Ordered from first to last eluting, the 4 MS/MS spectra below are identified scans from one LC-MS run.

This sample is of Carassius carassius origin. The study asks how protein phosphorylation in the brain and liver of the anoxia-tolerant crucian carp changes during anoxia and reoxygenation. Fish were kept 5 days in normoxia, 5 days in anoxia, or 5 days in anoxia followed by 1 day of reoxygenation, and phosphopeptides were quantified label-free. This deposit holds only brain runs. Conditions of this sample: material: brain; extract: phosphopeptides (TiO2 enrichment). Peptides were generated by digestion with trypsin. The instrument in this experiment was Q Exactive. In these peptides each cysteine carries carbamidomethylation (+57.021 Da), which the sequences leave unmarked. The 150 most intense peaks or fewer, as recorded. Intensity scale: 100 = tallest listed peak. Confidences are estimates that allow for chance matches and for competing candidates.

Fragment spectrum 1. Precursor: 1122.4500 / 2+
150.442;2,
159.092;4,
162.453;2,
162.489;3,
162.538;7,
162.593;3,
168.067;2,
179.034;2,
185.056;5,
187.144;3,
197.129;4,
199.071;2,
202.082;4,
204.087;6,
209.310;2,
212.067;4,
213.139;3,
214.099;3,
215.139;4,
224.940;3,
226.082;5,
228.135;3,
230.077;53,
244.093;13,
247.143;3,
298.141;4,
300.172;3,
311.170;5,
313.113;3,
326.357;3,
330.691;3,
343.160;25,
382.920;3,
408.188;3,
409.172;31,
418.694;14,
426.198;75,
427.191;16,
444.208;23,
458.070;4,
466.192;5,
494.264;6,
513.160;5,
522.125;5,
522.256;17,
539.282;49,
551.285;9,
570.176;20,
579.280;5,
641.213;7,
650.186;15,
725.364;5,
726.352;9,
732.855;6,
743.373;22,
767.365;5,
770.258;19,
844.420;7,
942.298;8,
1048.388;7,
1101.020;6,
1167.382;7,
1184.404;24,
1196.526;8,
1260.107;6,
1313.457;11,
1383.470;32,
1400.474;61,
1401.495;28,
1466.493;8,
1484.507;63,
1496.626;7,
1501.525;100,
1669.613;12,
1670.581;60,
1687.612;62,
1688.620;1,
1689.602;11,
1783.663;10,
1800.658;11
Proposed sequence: DNLTLWTSENQGDEAGDNEN with a sodium ion in place of a proton (+21.982 Da) (unlocalised) (high)
Annotation:
159.092 → W immonium
187.144 → int LT-CO
197.129 → int LT-H2O
202.082 → a2
212.067 → b2-H2O
215.139 → int LT
228.135 → int NL
230.077 → b2
244.093 → y2-H2O
300.172 → int LW
343.160 → b3
426.198 → b4-H2O
444.208 → b4
513.160 → y4
539.282 → b5-H2O
570.176 → y5
641.213 → y6
725.364 → b6-H2O
726.352 → b6-NH3
743.373 → b6
770.258 → y7
844.420 → b7
942.298 → y9
1167.382 → y11-NH3
1184.404 → y11
1313.457 → y12
1383.470 → y13-NH3
1400.474 → y13
1484.507 → y14-NH3
1501.525 → y14
1669.613 → y15-H2O
1670.581 → y15-NH3
1687.612 → y15
1688.620 → y15 iso1
1783.663 → y16-NH3

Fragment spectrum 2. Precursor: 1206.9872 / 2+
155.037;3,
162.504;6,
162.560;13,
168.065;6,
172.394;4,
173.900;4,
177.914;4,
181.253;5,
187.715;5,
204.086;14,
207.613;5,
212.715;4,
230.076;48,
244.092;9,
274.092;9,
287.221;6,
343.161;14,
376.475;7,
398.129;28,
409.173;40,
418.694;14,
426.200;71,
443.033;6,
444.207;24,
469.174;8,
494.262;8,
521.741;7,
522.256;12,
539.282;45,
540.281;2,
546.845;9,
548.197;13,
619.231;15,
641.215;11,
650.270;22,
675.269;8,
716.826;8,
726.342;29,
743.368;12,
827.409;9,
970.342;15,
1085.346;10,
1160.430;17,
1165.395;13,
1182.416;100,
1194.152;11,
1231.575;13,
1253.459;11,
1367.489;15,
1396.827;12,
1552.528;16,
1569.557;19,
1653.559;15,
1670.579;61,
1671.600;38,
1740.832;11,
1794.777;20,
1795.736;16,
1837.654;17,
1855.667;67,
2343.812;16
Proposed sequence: DNLTLWTSDNAPDEAEAGDGGEN and a sodium ion in place of a proton (+21.982 Da), position not fixed by the fragments (high)
Annotation:
230.076 → b2
244.092 → y2-H2O
343.161 → b3
426.200 → b4-H2O
444.207 → b4
539.282 → b5-H2O
540.281 → b5-H2O iso1
548.197 → y6
619.231 → y7
726.342 → b6-NH3
743.368 → b6
827.409 → b7-NH3
970.342 → y10
1085.346 → y11
1165.395 → y12-NH3
1182.416 → y12
1231.575 → b11
1253.459 → y13
1367.489 → y14
1552.528 → y16-NH3
1569.557 → y16
1653.559 → y17-NH3
1670.579 → y17
1794.777 → b16

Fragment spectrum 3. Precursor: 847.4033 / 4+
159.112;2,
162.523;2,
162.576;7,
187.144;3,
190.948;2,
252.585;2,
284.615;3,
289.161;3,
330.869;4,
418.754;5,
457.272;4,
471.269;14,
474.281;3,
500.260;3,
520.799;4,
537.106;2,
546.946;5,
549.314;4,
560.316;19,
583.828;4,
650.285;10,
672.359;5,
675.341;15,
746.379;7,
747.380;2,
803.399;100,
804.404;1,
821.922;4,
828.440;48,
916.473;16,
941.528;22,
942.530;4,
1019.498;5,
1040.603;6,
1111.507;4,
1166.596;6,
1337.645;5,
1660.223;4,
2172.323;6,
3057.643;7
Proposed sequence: HGHLNIVGLVGSIDNDFCGTDM(+15.99)TIGADSALNR as its M+1 isotope (high)
Annotation:
289.161 → y2
471.269 → b9^2
500.260 → y10-H2O^2
520.799 → b10^2
549.314 → b11^2
560.316 → y5
583.828 → b12-H2O^2
672.359 → b6
675.341 → y6
746.379 → y7
747.380 → y7 iso1
803.399 → y8
804.404 → y8 iso1
828.440 → b8
916.473 → y9
941.528 → b9
942.530 → b9 iso1
1040.603 → b10
1111.507 → b21^2

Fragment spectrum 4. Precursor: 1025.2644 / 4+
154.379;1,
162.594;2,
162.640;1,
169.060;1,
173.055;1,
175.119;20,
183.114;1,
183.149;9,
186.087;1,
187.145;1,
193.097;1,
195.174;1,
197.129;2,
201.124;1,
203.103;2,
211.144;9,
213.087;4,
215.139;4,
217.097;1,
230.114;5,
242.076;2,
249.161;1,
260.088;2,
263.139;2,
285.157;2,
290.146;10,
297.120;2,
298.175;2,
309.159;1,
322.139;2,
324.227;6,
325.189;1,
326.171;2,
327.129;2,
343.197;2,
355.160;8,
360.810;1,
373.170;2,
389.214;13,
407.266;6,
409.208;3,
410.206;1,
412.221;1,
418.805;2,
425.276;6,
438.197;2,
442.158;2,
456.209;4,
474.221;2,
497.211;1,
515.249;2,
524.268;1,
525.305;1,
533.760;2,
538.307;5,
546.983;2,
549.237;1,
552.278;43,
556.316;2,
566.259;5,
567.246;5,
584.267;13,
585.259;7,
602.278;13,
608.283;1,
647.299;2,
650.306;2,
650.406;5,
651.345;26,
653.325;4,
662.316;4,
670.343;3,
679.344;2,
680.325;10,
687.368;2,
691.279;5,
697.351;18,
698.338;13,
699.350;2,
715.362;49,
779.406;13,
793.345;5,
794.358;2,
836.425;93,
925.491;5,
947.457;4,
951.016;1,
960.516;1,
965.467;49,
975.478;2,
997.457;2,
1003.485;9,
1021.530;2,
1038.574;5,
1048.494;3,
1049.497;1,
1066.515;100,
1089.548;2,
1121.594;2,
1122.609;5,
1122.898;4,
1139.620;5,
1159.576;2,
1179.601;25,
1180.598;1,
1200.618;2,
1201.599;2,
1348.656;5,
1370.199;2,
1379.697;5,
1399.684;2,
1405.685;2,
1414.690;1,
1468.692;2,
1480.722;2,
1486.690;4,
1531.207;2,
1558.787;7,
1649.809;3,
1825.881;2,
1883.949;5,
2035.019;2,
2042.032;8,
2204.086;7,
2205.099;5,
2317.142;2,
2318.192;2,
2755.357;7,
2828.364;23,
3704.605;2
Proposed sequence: N(+0.98)GSITQIPILTMPNDDITHPIPDLTGYITEGQVYVDR (very high)
Annotation:
173.055 → b2
175.119 → y1
183.114 → int SI-H2O
183.149 → int IP-CO
186.087 → int GQ
187.145 → int IT-CO
197.129 → int IT-H2O
201.124 → int SI
211.144 → int IP
213.087 → int PD
215.139 → int IT
230.114 → int TQ
242.076 → b3-H2O
260.088 → b3
263.139 → int VY
285.157 → int GQV
290.146 → y2
322.139 → int TGY
324.227 → int IPI
325.189 → int ITQ-H2O
326.171 → int IPD
327.129 → int PND
343.197 → int ITQ
355.160 → b4-H2O
373.170 → b4
389.214 → y3
410.206 → y7-NH3^2
425.276 → int PILT
442.158 → int PNDD
456.209 → b5-H2O
474.221 → b5
533.760 → y9^2
552.278 → y4
556.316 → int PILTM
584.267 → b6-H2O
602.278 → b6
647.299 → int PDLTGY
651.345 → y5
687.368 → a7
697.351 → b7-H2O
698.338 → b7-NH3
715.362 → b7
779.406 → y6
836.425 → y7
925.491 → b9
947.457 → y8-H2O
965.467 → y8
1038.574 → b10
1048.494 → y9-H2O
1049.497 → y9-H2O iso1
1066.515 → y9
1122.609 → b11-NH3
1139.620 → b11
1179.601 → y10
1180.598 → y10 iso1
1399.684 → y12
1405.685 → y25-H2O^2
1414.690 → y25^2
1558.787 → b29-NH3^2
1825.881 → y16
2828.364 → y25